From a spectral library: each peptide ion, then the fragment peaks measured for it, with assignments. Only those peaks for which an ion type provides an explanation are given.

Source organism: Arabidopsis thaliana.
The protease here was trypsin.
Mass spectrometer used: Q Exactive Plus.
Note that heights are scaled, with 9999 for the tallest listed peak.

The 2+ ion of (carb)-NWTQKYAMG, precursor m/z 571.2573
159.091[9999] Imm-W
207.080[8061] y2
136.075[4296] Imm-Y
864.401[1705] b6
158.055[1617] b1
935.429[1316] b7
521.276[1290] TQKY internal
344.136[1211] b2
230.113[1149] TQ internal
445.190[1016] b3
Match confidence: 90%